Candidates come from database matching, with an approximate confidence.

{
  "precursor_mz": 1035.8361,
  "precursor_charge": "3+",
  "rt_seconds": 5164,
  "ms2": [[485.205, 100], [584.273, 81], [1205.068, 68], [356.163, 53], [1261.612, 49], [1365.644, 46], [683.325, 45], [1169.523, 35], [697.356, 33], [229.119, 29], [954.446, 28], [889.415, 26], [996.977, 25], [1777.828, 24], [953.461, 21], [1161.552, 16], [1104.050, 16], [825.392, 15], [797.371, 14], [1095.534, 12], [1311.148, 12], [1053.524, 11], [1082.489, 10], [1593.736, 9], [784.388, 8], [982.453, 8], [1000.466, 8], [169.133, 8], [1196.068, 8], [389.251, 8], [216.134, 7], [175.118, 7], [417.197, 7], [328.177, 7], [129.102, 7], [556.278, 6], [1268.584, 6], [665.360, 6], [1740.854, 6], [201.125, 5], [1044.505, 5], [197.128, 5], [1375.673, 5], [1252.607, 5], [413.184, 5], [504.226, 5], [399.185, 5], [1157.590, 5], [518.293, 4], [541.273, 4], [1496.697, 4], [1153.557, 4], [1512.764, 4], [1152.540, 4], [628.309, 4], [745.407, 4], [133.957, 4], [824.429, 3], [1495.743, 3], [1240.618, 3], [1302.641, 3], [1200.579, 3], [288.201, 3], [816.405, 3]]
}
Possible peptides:
1. C(+39.99)IVEVISDTLSKPSPMPVSQEC(+57.02)FETLR [70%]
2. something unlisted [30%]
Ions assigned: 169.133 (int(PV-CO)); 175.118 (y_1); 197.128 (int(PV)); 201.125 (int(IS)); 216.134 (int(SK)); 229.119 (int(VE)); 288.201 (y_2); 356.163 (b_3); 389.251 (y_3); 413.184 (int(PSPM)); 417.197 (int(ISDT)); 485.205 (b_4); 518.293 (y_4); 556.278 (a_5); 584.273 (b_5); 665.360 (y_5); 683.325 (y_11++); 697.356 (b_6); 784.388 (b_7); 797.371 (y_13++); 825.392 (y_6); 889.415 (y_15++); 953.461 (y_16++); 982.453 (b_9-H2O); 996.977 (y_17++); 1000.466 (b_9); 1044.505 (y_18-H2O++); 1053.524 (y_18++); 1082.489 (y_8); 1095.534 (b_10-H2O); 1104.050 (y_19++); 1152.540 (y_20-H2O++); 1161.552 (y_20++); 1169.523 (y_9); 1196.068 (y_21-H2O++); 1200.579 (b_11); 1205.068 (y_21++); 1252.607 (y_22-H2O++); 1261.612 (y_22++); 1268.584 (y_10); 1302.641 (y_23-NH3++); 1311.148 (y_23++); 1365.644 (y_11); 1375.673 (y_24++); 1495.743 (b_14-NH3); 1496.697 (y_12); 1512.764 (b_14); 1593.736 (y_13); 1740.854 (b_16); 1777.828 (y_15)

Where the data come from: Taxonomy: Homo sapiens. Recorded for this sample: material: colon biopsy tissue; clinical group: severe ulcerative colitis; treatment: none (no infliximab history). Protein cleavage by trypsin. Precursors were fragmented using HCD; instrument: Orbitrap Exploris 480.